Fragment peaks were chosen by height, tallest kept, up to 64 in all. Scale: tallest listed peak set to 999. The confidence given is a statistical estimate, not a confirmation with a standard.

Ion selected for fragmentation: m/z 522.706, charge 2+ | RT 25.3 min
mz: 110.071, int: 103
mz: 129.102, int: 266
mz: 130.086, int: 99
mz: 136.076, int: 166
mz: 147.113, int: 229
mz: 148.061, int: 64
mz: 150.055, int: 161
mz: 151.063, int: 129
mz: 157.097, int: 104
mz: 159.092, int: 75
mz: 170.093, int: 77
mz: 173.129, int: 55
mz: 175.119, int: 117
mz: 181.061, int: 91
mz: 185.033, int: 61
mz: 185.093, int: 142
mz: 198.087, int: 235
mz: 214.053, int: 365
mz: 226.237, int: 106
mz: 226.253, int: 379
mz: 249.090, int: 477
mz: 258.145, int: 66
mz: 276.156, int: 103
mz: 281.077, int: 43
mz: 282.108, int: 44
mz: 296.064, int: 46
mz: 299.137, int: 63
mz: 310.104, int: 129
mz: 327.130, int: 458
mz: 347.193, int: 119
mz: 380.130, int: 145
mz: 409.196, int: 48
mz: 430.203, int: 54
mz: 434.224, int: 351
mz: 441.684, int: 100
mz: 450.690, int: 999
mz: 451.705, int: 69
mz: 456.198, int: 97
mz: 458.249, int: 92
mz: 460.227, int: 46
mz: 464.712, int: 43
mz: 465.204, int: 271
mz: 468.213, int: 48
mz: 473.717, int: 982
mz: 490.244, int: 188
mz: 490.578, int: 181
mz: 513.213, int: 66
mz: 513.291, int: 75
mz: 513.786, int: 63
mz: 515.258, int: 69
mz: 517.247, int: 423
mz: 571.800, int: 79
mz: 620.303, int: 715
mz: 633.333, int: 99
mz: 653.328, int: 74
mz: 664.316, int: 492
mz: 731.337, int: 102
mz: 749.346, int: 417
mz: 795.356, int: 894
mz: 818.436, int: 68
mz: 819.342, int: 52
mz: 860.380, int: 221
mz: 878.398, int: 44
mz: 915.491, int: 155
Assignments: {"147.113": "y1", "276.156": "y2", "347.193": "y3", "434.224": "y4", "620.303": "y5", "749.346": "y6", "296.064": "b2", "129.102": "y1-H2O", "130.086": "y1-NH3", "258.145": "y2-H2O", "731.337": "y6-H2O", "860.380": "y7-NH3", "430.203": "y7-H2O^2+", "198.087": "b2-H3PO4", "327.130": "b3-H3PO4", "513.213": "b4-H3PO4", "473.717": "precursor-H3PO4^2+", "159.092": "imm(W)"}
ID: S[Phospho]QEWSAEK
Match probability: 99%
Chemical formula: C41H62N11O19P
Calculated monoisotopic mass: 1043.3961 Da
Explained intensity: 37%
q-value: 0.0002
Stretches of unproven order: S1-Q2
Further peaks fit a co-eluting peptide: TM[Oxidation]MFGGNNR/2 at m/z 522.22, with y1 175.119, b2 249.090, b3 380.130, y4 460.227, y5 517.247, y6 664.316, y7 795.356

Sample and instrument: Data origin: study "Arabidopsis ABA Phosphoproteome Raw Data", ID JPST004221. The sample was taken from Arabidopsis thaliana. Recorded for this sample: strain: Col-0; genotype: wild type; material: root; treatment: abscisic acid (ABA); dose: 50 µM; time: 0 min; extract: phosphopeptide enrichment (HAMMOC). Protease: trypsin. Mass spectrometer: Q Exactive. Fragmentation method: HCD.